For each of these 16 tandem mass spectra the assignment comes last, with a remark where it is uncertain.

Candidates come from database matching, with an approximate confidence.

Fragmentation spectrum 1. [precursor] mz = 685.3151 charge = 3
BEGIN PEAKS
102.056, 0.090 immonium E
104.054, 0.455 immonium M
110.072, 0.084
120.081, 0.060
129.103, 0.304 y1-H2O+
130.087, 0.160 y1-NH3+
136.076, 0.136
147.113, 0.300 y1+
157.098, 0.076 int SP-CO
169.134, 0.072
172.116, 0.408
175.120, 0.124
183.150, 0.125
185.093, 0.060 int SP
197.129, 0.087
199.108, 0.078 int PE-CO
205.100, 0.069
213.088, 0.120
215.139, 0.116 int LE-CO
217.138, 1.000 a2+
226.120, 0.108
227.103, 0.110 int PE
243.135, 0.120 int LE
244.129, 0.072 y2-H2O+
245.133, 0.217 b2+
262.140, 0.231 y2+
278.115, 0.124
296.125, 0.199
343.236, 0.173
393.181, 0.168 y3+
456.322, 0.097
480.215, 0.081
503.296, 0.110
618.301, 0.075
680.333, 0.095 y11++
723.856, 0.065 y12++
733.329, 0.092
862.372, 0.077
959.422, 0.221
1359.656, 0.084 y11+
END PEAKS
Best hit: MLETMSPEIRDENIMDK as its M+2 isotope, 0.90
Modifications: none; Bonds covered: 6 of 16

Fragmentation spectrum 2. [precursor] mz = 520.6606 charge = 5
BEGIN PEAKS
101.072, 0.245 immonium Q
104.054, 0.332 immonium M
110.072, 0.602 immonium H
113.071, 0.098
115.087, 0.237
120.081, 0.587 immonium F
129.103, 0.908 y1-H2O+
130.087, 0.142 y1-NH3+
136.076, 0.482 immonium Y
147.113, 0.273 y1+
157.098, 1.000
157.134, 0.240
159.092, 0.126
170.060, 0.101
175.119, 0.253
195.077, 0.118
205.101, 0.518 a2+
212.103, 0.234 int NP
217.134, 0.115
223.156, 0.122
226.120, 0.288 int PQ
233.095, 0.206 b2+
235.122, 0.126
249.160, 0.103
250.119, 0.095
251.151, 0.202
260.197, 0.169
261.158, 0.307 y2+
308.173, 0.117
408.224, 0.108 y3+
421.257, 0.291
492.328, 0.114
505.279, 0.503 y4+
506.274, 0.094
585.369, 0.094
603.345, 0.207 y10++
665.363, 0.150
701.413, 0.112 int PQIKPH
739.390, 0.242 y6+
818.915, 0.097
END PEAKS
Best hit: TMNPNYMEHKFPQIKPHPFNK as its M+1 isotope, 0.75; alternatively TMNPN(deam)YMEHKFPQIKPHPFNK, 0.05; alternatively TMN(deam)PNYMEHKFPQIKPHPFNK, 0.05

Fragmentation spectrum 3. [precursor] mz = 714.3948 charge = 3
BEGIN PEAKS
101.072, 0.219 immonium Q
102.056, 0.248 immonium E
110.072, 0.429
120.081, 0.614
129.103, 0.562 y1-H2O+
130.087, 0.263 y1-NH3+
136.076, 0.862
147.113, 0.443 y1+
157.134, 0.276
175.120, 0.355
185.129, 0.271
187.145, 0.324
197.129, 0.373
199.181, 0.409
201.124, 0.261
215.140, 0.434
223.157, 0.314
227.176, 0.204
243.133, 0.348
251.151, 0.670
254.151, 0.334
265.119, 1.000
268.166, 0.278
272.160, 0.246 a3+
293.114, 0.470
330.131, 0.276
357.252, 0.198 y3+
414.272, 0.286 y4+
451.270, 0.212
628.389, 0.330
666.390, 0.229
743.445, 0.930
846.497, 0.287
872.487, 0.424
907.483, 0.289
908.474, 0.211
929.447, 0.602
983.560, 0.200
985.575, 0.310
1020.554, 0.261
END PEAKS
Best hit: GELGKDDDVLSQAALTLGPLK as its M+1 isotope, 0.55; alternatively none of these, 0.45

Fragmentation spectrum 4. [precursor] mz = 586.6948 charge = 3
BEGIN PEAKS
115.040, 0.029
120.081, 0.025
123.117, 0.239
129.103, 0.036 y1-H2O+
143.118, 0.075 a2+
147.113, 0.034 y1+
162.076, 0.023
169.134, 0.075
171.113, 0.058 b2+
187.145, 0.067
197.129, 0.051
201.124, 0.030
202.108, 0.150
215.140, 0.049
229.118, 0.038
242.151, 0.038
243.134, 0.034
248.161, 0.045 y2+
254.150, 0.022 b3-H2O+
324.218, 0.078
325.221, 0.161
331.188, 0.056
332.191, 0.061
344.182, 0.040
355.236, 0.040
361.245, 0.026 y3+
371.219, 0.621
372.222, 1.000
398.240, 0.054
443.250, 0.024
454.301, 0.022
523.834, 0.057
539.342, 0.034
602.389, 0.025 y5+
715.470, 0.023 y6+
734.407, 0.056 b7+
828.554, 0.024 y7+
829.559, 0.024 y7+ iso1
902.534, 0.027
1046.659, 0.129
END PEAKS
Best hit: VATLEVVPVLLQLLTK + a sodium ion in place of a proton (+21.982 Da) (site open), 0.40; alternatively none of these, 0.60

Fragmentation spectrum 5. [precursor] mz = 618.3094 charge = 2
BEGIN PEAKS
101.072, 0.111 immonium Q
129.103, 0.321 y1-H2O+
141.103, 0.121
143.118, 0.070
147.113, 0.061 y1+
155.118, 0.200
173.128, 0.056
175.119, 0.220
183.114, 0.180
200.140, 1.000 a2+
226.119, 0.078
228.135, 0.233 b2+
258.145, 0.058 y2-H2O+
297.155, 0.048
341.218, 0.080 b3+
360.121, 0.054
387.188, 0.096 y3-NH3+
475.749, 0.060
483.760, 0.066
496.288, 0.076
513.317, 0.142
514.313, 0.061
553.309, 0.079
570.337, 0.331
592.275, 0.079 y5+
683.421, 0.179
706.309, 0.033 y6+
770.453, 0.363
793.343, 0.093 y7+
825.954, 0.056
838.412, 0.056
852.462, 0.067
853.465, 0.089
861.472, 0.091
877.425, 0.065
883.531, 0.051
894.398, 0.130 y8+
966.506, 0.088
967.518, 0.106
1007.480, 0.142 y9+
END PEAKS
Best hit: NILTSNGMQEK as its M+1 isotope, 0.99
Modifications: none; Bonds covered: 6 of 10

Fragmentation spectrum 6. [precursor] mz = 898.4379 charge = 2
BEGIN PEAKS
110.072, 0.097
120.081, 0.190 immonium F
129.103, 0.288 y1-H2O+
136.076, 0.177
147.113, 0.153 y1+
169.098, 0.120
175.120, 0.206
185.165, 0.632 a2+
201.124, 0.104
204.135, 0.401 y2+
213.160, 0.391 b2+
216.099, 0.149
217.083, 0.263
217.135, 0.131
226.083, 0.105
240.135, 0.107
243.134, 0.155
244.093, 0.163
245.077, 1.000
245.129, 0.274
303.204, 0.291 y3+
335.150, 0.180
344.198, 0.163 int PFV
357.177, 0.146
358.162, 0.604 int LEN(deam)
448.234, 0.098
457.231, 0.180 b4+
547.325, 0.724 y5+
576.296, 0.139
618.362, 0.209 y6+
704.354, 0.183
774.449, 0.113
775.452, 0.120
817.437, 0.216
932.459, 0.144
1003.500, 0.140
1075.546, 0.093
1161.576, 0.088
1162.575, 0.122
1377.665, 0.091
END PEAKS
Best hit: VLEN(deam)MFDAQEAPFVGK, 0.80; alternatively VLENMFDAQEAPFVGK as its M+1 isotope, 0.10

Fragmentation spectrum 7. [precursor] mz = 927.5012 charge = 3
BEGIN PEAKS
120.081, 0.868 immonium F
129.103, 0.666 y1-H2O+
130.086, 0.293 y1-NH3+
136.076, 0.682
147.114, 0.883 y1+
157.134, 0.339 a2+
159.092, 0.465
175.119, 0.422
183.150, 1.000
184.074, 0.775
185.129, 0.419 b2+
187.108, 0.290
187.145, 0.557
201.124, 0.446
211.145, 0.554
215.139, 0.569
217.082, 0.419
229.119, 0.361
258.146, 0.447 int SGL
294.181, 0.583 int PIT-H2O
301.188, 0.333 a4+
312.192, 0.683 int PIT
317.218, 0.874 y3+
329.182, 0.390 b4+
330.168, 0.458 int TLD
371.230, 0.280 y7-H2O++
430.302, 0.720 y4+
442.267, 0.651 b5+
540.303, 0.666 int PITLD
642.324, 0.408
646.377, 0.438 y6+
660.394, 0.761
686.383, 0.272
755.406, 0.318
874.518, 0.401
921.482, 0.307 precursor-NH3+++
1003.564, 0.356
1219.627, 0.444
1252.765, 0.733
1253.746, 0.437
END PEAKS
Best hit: LASGLLFSM(ox)PITLDVSEETISELGLK as its M+1 isotope, 0.90
Modifications: oxidation on M9; Bonds covered: 7 of 25

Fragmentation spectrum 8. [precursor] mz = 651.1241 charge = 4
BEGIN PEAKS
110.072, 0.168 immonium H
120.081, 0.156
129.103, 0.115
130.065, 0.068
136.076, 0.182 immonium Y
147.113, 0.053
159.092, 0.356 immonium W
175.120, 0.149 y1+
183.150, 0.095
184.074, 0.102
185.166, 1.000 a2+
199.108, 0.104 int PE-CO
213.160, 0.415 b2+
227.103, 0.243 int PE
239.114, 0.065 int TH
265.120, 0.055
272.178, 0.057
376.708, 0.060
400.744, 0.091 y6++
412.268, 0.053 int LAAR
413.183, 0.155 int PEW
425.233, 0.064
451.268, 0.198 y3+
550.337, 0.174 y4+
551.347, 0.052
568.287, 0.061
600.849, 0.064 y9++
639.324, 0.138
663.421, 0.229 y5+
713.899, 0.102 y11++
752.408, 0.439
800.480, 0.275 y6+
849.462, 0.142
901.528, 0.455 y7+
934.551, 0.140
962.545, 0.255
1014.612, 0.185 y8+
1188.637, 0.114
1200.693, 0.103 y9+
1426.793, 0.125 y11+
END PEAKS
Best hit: LVLAARPQDPLPEWITHLVYLR as its M+1 isotope, 0.90
Modifications: none; Bonds covered: 10 of 21

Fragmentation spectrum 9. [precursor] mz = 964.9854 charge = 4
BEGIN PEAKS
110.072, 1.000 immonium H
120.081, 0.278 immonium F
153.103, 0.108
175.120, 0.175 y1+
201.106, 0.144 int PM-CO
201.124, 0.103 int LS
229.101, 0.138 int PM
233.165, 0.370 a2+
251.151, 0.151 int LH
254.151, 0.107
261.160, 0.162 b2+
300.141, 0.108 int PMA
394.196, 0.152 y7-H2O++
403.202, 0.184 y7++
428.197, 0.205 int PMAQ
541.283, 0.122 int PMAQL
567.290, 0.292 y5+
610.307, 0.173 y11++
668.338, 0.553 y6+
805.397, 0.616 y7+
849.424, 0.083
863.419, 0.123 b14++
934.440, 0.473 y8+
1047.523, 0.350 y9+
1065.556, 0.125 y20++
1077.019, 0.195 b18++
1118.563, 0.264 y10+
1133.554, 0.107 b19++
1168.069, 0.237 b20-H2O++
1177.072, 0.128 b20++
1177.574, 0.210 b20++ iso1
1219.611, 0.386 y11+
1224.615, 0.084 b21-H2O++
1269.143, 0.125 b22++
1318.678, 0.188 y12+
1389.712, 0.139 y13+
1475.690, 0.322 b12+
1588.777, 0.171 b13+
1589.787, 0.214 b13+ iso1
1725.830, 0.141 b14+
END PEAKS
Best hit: FIEELIDRC(cam)PSDLHPMAQLSLAVTALEHTSSFAR as its M+2 isotope, 0.99
Modifications: carbamidomethylation on C9; Bonds covered: 17 of 33

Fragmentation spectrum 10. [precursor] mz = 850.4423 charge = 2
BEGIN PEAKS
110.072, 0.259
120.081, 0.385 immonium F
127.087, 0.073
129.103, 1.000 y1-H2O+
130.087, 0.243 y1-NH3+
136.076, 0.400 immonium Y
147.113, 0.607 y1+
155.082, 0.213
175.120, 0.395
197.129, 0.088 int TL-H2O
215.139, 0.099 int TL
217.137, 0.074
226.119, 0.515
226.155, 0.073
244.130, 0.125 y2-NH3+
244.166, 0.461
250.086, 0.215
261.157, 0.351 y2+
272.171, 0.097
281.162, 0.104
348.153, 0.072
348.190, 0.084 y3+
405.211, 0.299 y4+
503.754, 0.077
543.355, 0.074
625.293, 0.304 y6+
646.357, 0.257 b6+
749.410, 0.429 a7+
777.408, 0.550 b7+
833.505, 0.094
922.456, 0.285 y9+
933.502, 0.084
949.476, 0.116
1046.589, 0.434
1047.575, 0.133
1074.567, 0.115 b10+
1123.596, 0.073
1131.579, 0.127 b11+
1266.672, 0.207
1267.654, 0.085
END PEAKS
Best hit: FRGTLAMPSIGYGSNK as its M+1 isotope, 0.99
Modifications: none; Bonds covered: 8 of 15

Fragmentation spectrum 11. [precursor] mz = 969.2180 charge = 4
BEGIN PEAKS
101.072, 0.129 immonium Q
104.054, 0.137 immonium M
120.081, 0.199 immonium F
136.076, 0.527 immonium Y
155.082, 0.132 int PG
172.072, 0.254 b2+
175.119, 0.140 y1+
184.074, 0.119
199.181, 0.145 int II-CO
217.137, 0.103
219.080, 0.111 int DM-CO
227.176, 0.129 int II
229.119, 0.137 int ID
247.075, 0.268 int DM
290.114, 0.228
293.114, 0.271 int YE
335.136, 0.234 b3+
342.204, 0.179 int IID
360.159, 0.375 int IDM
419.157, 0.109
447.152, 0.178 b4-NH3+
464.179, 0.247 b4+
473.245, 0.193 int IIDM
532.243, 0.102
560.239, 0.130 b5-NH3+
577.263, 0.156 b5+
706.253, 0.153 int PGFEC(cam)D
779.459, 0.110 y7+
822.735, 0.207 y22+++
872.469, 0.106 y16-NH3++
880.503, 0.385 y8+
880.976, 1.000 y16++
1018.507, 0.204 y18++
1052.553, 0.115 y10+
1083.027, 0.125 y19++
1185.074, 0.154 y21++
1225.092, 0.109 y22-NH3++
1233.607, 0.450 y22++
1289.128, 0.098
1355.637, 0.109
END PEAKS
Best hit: GNYEIIDMLLDQPGFEC(cam)DPVNRLEGDTPLHSAVR as its M+3 isotope, 0.70; alternatively GNYEIIDMLLDQ(deam)PGFEC(cam)DPVNRLEGDTPLHSAVR as its M+2 isotope, 0.20

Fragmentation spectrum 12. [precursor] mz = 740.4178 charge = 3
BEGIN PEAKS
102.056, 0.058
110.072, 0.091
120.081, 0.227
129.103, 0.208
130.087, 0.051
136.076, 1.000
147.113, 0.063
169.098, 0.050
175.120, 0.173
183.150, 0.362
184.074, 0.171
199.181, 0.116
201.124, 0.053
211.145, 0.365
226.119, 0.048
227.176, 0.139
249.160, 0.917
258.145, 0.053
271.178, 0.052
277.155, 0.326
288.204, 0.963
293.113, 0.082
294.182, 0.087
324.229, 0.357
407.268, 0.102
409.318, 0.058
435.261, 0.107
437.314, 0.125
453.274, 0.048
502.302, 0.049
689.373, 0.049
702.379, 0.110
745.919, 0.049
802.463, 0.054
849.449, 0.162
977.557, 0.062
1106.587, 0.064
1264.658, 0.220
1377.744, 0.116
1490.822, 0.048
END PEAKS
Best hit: not identified

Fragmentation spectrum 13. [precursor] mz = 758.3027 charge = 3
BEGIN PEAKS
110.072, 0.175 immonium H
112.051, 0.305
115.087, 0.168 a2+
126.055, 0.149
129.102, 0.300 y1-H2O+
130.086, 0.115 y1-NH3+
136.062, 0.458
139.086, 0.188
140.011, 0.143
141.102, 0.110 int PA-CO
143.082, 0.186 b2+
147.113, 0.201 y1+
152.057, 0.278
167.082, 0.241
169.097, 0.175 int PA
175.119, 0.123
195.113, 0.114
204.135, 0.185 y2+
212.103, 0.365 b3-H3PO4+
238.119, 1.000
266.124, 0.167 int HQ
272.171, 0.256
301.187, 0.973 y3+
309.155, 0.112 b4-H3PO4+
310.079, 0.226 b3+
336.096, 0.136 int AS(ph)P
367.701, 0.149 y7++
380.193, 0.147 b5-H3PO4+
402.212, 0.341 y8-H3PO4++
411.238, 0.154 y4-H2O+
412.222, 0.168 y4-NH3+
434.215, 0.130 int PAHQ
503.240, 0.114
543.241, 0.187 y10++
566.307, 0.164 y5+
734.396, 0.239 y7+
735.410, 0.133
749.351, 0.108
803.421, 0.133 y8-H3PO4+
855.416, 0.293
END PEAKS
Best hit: AAS(ph)PALSDVDT(ph)PSS(ph)PAHQPGK, 0.70; alternatively AAS(ph)PALS(ph)DVDTPSS(ph)PAHQPGK, 0.20

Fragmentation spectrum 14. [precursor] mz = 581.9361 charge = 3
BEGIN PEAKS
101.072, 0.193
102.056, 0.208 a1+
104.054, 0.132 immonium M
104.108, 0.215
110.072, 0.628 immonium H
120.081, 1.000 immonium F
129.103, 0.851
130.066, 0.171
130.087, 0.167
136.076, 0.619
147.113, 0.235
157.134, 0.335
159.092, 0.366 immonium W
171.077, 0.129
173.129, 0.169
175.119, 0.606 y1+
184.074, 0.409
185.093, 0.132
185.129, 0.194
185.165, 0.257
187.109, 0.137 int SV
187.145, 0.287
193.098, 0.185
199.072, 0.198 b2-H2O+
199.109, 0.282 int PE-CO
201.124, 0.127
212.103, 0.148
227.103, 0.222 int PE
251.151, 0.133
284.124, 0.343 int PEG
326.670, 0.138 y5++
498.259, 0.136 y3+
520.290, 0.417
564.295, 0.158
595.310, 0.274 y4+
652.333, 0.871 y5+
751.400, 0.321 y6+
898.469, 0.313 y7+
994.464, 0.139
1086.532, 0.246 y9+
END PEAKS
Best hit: ESVDPEGMFVGPWHR as its M+1 isotope, 0.99
Modifications: none; Bonds covered: 7 of 14

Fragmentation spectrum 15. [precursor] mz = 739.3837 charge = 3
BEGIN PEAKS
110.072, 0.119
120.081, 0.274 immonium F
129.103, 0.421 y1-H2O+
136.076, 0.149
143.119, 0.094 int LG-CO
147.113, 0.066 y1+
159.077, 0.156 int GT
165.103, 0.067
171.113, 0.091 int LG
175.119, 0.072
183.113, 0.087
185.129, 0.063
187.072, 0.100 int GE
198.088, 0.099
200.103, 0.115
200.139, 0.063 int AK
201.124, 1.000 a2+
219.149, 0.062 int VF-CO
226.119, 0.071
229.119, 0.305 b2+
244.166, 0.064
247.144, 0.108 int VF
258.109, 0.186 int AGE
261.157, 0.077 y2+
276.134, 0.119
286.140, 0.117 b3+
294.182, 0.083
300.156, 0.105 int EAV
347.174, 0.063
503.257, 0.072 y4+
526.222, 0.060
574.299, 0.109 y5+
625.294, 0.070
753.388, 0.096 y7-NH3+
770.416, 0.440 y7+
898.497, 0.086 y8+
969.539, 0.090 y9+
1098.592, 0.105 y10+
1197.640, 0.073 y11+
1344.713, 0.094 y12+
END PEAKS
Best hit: DLGTGAGEAVFVEAKPVANQNK as its M+1 isotope, 0.99
Modifications: none; Bonds covered: 12 of 21

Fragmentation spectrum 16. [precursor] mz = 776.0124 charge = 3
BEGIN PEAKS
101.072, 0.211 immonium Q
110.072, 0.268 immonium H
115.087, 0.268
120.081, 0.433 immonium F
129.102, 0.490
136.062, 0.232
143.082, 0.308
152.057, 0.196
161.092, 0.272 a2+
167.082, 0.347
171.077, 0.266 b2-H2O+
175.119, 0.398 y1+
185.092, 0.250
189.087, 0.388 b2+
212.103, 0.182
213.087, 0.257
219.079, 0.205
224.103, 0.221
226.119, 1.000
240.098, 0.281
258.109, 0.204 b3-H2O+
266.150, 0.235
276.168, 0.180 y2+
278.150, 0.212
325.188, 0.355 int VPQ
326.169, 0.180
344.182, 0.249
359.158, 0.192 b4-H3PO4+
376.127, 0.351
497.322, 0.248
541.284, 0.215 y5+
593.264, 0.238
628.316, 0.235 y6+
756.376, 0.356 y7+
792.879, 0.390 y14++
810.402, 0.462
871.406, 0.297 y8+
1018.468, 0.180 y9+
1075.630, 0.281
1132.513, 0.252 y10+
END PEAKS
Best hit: TSST(ph)PSVPQVQNFDQSGAHTR as its M+2 isotope, 0.40; alternatively TSS(ph)TPSVPQVQNFDQSGAHTR as its M+2 isotope, 0.25; alternatively TSSTPS(ph)VPQVQNFDQSGAHTR as its M+2 isotope, 0.20; alternatively TS(ph)STPSVPQVQNFDQSGAHTR as its M+2 isotope, 0.05

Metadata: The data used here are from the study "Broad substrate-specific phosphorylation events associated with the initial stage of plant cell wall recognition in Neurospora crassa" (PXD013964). This one is from Neurospora crassa. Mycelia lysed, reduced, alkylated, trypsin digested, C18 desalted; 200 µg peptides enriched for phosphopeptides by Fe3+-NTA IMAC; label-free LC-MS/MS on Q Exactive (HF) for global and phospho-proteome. Digestion was done with trypsin.